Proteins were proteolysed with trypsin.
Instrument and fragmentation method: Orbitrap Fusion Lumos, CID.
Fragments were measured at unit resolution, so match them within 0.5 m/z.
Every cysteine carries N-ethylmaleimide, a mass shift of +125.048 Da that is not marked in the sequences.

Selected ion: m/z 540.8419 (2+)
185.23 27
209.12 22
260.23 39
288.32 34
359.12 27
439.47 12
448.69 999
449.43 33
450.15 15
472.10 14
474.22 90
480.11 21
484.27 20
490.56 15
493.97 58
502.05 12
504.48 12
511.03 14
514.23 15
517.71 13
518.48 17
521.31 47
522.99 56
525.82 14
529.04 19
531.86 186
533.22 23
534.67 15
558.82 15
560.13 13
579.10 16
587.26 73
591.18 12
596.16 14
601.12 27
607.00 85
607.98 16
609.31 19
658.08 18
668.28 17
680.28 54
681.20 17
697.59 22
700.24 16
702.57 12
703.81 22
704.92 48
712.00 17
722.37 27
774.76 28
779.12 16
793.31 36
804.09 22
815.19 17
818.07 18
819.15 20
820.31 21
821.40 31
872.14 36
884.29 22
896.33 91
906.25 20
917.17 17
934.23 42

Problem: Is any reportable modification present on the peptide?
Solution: No.

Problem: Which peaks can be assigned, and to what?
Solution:
- 601.12: y(5)
- 896.33: y(8)
- 448.69: y(8)(2+)
- 484.27: y(9)(2+)
- 480.11: b(5)
- 680.28: b(7)
- 793.31: b(8)
- 906.25: b(9)
- 531.86: prec-18(2+)
- 681.20: b(7)+i

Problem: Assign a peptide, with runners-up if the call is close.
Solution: LAPVVEALLR
Match confidence: almost certain